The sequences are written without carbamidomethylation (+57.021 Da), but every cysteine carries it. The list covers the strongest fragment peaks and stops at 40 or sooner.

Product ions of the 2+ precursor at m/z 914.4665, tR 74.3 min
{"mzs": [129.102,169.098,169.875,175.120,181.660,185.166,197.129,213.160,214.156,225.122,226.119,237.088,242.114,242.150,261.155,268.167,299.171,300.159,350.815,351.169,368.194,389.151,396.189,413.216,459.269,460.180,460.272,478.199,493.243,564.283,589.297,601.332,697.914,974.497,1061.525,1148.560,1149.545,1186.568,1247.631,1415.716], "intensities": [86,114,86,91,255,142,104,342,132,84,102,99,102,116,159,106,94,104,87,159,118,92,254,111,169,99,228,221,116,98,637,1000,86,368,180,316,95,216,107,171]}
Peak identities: y2 +NK 261.16 | y6 601.33 | y9 +PFE 974.50 | y10 +S 1061.53 | y11 +S 1148.56 | y12 +V 1247.63 | y14 +PA 1415.72 | b2 +QL 242.15 | b3 +G 299.17 | b4 +N 413.22 | y1-18 129.10 | b2-17 225.12 | b4-17 396.19 | b5-17 493.24 | b6-17 564.28 | a2 214.16 | internal PA 169.10 | internal PGS 242.11 | internal PAV 268.17
Call: QLGNPAVSSPFEPGSVNK
Confidence: 99%
Competing matches: none in contention
Modifications: none
Monoisotopic mass: 1826.9163 Da
Mass error: +1.2 ppm
Intensity explained: 51%
Backbone bonds with an ion: 9 of 17
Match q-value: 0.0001
Residues whose order the peaks leave open: Q1-L2, P5-A6, P10-E12, P13-V16, N17-K18

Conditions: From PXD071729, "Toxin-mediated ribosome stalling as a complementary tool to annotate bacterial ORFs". Source species: Mycobacterium tuberculosis H37Rv. The protease here was trypsin. The instrument in this experiment was Orbitrap Eclipse.